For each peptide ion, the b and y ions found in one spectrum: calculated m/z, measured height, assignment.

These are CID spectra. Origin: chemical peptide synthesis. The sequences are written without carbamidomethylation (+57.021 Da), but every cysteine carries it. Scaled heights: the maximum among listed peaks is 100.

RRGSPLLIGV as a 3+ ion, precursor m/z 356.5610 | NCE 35
118.0863	2	y1
157.1084	1	b2++
175.1077	12	y2
229.1351	4	b4++
277.6615	1	b5++
288.1918	2	y3
313.2095	1	b2
334.2036	1	b6++
370.2310	1	b3
390.7456	10	b7++
401.2758	1	y4
447.2876	100	b8++
456.2873	4	y9++
457.2630	2	b4
475.7983	65	b9++
514.3599	1	y5
554.3157	1	b5
611.4127	1	y6
667.3998	1	b6
780.4839	1	b7

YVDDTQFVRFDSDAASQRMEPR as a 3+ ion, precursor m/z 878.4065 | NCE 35
263.1390	1	b2
272.1717	13	y2
344.6816	1	y5++
378.1660	1	b3
401.2143	1	y3
408.7109	1	y6++
452.2269	1	y7++
487.7455	1	y8++
493.1929	1	b4
523.2640	25	y9++
532.2548	1	y4
580.7775	1	y10++
594.2406	1	b5
624.2935	7	y11++
636.3064	1	b10++
681.8069	1	y12++
688.3559	1	y5
722.2991	1	b6
737.3359	1	b12++
755.3412	2	y13++
794.8494	1	b13++
816.4145	1	y6
830.3679	7	b14++
833.3917	1	y14++
865.8865	1	b15++
869.3676	1	b7
903.4465	1	y7
909.4025	1	b16++
956.4601	1	y16++
968.4360	1	b8
973.4318	1	b17++
974.4836	1	y8
1020.4894	1	y17++
1045.5208	1	y9
1051.4823	2	b18++
1071.0133	1	y18++
1117.0026	4	b19++
1124.5371	1	b9
1128.5267	1	y19++
1160.5477	1	y10
1181.5238	100	b20++
1186.0402	1	y20++
1230.0503	1	b21++
1235.5745	1	y21++
1247.5797	1	y11
1271.6055	1	b10
1362.6067	1	y12
1386.6324	9	b11
1473.6644	1	b12
1588.6914	9	b13
1659.7285	1	b14
1730.7656	1	b15
1817.7977	1	b16
1945.8562	1	b17

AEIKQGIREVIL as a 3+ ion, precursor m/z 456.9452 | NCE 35
132.1019	2	y1
201.0870	1	b2
245.1860	1	y2
314.1711	1	b3
314.1767	1	b6++
315.2027	1	y5++
344.2544	1	y3
370.7187	1	b7++
371.7447	1	y6++
448.7693	1	b8++
464.2847	1	y8++
473.2970	1	y4
513.2905	1	b9++
528.3322	1	y9++
562.8248	15	b10++
570.3246	1	b5
584.8743	4	y10++
619.3668	100	b11++
627.3461	1	b6
629.3981	1	y5
649.3956	1	y11++
740.4301	1	b7
742.4822	1	y6
799.5036	1	y7
896.5312	1	b8
927.5622	1	y8
1124.6422	1	b10
1168.7412	1	y10

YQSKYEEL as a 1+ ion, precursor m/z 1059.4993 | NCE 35
292.1292	1	b2
379.1612	7	b3
507.2562	12	b4
553.2504	2	y4
670.3195	40	b5
681.3454	15	y5
768.3774	54	y6
799.3621	53	b6
896.4360	2	y7
928.4047	100	b7

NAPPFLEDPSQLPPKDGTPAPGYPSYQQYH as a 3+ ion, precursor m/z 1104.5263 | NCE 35
319.1401	1	y2
380.1928	1	b4
413.1799	1	y6++
447.1987	1	y3
461.7063	1	y7++
527.2612	1	b5
543.2380	1	y8++
571.7487	1	y9++
575.2573	1	y4
620.2751	8	y10++
640.3453	4	b6
704.3200	8	y12++
738.3206	2	y5
754.8439	1	y13++
769.3879	4	b7
783.3546	2	y14++
816.4250	1	b15++
825.3526	2	y6
873.9385	2	b16++
884.4149	10	b8
902.4492	1	b17++
904.9156	3	y16++
922.4053	30	y7
953.4420	7	y17++
981.4677	3	b9
1001.4995	1	b19++
1001.9683	100	y18++
1037.0181	72	b20++
1058.5104	9	y19++
1068.4996	7	b10
1085.4686	3	y8
1085.5444	3	b21++
1114.0552	1	b22++
1142.4901	1	y9
1166.0557	2	y21++
1195.5868	13	b23++
1196.5582	7	b11
1214.5820	97	y22++
1239.5430	31	y10
1244.1132	1	b24++
1272.0955	20	y23++
1287.6292	1	b25++
1309.6423	25	b12
1310.5801	16	y11
1336.6168	21	y24++
1393.1588	11	y25++
1406.6951	1	b13
1407.6328	19	y12
1497.2195	2	b28++
1503.7478	1	b14
1508.6804	1	y13
1515.2195	48	y27++
1563.7458	33	y28++
1565.7019	8	y14
1578.7511	1	b29++
1599.2644	1	y29++
1631.8428	1	b15
1680.7289	1	y15
1746.8698	1	b16
1803.8912	1	b17
1808.8239	1	y16
1904.9388	4	b18
1905.8766	3	y17

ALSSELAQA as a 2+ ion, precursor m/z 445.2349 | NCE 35
185.1284	39	b2
218.1135	65	y2
272.1605	23	b3
289.1506	81	y3
359.1925	20	b4
402.2347	86	y4
488.2351	54	b5
531.2773	14	y5
601.3192	96	b6
618.3093	11	y6
672.3563	100	b7
705.3414	37	y7
800.4149	94	b8
818.4254	1	y8